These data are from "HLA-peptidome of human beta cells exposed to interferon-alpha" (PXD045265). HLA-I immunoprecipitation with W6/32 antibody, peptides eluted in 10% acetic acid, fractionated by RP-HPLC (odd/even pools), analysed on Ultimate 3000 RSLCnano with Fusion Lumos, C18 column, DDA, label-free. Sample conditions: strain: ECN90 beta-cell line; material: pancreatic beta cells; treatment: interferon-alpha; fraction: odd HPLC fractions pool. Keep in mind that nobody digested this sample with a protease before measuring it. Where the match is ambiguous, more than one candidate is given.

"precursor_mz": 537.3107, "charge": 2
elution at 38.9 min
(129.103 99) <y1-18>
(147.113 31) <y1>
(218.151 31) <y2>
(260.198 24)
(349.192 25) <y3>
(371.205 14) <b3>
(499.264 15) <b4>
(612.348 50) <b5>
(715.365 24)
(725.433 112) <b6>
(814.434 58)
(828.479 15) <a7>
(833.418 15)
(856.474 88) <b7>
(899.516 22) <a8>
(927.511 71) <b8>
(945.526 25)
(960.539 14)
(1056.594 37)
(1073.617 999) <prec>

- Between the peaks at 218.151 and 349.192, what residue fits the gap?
  The gap is 131.041, which matches methionine (M), residue mass 131.040.

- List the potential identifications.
  RVDQIIMAK, firm, 99%

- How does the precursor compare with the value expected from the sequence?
  Error +0.5 ppm vs. calculated m/z 537.3104.

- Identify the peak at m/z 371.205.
  m/z 371.205 represents b3, namely the first 3 residues (RVD), charge 1+.